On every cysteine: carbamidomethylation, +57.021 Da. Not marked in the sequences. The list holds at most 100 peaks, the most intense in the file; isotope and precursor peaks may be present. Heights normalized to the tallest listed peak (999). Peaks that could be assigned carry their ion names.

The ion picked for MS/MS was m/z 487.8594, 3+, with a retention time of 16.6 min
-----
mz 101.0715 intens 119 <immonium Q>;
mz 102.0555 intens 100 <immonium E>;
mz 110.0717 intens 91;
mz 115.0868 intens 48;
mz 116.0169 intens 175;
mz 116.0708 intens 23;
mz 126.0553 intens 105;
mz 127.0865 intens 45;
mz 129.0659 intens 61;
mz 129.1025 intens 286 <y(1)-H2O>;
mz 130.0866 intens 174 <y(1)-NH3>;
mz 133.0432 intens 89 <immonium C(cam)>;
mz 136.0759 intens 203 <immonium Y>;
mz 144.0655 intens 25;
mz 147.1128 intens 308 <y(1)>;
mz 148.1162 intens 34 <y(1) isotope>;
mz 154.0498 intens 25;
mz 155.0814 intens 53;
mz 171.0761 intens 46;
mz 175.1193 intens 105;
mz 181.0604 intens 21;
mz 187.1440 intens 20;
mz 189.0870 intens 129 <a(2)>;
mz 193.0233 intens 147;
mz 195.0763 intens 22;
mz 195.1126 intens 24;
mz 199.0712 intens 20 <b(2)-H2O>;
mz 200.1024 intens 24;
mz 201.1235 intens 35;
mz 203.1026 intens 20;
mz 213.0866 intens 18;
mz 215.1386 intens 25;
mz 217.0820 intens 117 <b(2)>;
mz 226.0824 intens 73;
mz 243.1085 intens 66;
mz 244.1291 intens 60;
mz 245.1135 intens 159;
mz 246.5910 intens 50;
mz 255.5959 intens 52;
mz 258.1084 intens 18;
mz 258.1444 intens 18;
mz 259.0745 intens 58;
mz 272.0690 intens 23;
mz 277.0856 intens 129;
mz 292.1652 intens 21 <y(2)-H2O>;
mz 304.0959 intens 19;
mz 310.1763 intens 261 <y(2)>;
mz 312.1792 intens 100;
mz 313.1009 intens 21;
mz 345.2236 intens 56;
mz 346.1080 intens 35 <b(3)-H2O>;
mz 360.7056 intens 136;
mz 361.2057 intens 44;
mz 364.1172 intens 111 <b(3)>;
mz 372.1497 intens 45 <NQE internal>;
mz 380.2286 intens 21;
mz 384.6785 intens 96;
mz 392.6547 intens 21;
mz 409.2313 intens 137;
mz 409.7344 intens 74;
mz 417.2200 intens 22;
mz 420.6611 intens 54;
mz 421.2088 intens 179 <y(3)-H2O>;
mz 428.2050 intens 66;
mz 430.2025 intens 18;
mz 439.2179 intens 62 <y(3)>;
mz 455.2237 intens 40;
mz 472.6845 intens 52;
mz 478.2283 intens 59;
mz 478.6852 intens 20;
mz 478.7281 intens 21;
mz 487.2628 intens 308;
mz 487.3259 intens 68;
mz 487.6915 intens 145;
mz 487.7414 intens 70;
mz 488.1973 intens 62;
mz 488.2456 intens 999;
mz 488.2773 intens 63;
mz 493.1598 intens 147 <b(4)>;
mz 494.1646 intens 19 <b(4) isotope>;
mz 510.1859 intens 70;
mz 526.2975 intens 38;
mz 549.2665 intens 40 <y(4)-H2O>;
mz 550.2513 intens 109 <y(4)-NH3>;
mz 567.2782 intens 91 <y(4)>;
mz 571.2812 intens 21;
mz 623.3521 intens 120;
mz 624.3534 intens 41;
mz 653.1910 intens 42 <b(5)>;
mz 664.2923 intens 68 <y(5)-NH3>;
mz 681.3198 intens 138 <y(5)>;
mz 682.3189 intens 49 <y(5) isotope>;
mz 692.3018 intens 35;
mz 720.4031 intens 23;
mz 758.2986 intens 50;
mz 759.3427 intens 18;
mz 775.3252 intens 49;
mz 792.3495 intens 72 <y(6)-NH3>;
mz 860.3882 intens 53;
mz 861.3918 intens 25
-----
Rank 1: SEM(ox)ECQNQEYK 99%
Modified residues: oxidation on M3; Chemical formula: C57H88N16O25S2; Precursor mass error: +1.1 ppm; Cleavages seen: 9 of 10; Protein: Keratin, type I cytoskeletal 13 (KRT13, P13646)

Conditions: Taxonomy: Homo sapiens. Sample details: material: saliva; clinical group: healthy; fraction: 8. Enzyme used for proteolysis: trypsin. The fragmentation method was HCD.